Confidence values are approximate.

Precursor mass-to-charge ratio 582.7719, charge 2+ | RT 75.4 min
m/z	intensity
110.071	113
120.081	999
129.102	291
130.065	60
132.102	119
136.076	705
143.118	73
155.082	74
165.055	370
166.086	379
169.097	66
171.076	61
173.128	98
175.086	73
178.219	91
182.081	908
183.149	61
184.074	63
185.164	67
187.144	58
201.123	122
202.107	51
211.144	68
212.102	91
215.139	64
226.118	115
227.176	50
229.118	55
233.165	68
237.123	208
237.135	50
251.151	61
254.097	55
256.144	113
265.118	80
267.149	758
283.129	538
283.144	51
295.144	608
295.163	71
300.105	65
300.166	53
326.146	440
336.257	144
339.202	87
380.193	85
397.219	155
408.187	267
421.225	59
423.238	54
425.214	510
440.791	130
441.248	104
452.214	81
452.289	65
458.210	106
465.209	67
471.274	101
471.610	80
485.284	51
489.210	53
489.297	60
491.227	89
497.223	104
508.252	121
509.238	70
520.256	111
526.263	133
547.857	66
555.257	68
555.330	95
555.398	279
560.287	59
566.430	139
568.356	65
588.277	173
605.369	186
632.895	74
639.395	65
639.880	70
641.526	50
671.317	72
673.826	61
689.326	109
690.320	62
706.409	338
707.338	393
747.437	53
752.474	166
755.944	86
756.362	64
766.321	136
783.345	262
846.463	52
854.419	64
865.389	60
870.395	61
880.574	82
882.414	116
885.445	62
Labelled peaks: 182.081 [y1 +Y], 283.129 [y2 +T], 707.338 [y7], 870.395 [y8 +Y], 295.144 [b2 +FF], 458.210 [b3 +Y], 555.257 [b4 +P], 783.345 [b7 +GGN], 882.414 [b8 +V], 265.118 [y2-H2O], 689.326 [y7-H2O], 766.321 [b7-NH3], 865.389 [b8-NH3], 267.149 [a2], 854.419 [a8], 212.102 [int(PGG)], 326.146 [int(PGGN)], 425.214 [int(PGGNV)], 526.263 [int(PGGNVT)], 120.081 [Imm-F], 136.076 [Imm-Y]
ID: FFYPGGNVTY (confident)
Elemental formula: C58H73N11O15; Error: +0.4 ppm; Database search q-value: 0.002; From protein: Ectonucleotide pyrophosphatase/phosphodiesterase family member 7 (ENPP7, Q6UWV6); Observed mass: 1163.529 Da

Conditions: Sample source (organism): Homo sapiens. Sample conditions: extract: HLA-I bound peptides (immunoprecipitation). No protease digestion was performed before the peptides were measured. Instrument = Orbitrap Fusion Lumos; fragmentation = HCD.